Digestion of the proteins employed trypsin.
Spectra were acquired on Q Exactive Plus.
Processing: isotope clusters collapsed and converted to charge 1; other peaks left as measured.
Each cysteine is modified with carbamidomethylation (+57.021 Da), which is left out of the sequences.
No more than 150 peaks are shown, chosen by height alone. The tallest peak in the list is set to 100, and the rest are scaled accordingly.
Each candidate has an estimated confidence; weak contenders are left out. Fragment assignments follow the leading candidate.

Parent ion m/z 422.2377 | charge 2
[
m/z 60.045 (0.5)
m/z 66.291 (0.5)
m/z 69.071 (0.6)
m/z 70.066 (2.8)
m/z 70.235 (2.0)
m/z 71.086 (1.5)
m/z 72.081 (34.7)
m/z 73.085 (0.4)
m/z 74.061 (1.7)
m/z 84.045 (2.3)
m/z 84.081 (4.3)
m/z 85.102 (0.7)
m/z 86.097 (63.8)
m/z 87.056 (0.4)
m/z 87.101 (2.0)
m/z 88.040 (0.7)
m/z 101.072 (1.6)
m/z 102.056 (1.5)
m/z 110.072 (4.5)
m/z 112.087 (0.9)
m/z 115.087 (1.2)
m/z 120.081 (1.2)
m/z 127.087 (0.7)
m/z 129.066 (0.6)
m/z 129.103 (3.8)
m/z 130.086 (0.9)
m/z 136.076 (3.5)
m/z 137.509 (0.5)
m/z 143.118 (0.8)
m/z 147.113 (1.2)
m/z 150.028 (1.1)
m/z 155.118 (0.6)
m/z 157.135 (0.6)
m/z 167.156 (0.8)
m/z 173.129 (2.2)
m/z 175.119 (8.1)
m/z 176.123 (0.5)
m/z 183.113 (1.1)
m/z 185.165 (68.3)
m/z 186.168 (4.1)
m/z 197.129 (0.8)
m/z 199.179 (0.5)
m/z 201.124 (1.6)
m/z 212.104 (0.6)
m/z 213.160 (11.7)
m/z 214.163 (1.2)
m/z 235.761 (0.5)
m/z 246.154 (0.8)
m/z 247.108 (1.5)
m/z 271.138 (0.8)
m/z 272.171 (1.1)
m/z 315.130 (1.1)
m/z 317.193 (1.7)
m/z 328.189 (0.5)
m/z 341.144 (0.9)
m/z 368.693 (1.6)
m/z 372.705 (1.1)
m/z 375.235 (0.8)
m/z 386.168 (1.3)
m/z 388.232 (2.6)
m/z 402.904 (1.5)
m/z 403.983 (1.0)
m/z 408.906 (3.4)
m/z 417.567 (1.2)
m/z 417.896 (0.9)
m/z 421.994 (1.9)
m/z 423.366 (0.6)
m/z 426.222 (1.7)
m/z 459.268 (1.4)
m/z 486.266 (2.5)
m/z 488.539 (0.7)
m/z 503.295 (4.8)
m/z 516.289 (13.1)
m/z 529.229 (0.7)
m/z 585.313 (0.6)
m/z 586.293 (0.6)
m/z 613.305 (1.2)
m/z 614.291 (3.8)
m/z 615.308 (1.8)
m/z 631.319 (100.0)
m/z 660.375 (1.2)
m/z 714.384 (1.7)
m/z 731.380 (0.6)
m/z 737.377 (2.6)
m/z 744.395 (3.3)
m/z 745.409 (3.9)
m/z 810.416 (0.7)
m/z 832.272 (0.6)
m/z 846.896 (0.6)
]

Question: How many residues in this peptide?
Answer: The peptide is 9 residues long.

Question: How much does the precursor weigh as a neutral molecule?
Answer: In daltons, 842.461, from (m/z − 1.00728) × 2.

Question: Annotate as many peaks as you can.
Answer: 175.119 = y1 +R | 246.154 = y2 +A | 317.193 = y3 +A | 388.232 = y4 +A | 459.268 = y5 +A | 516.289 = y6 +G | 631.319 = y7 +N[Deamidated] | 744.395 = y8 +I | 372.705 = y8^2+ | 213.160 = b2 +VI | 328.189 = b3 +N[Deamidated] | 614.291 = y7-NH3 | 185.165 = a2 | 101.072 = int GA-CO | 129.066 = int GA | 315.130 = int N[Deamidated]GAA | 72.081 = V immonium | 86.097 = L/I immonium | 112.087 = R-NH3 immonium | 73.085 = V immonium M+1 | 87.101 = L/I immonium M+1 | 176.123 = y1 M+1 | 186.168 = a2 M+1 | 214.163 = b2 M+1

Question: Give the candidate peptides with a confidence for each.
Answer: VIN[Deamidated]GAAAAR
Posterior probability: 99%
Other possibilities: none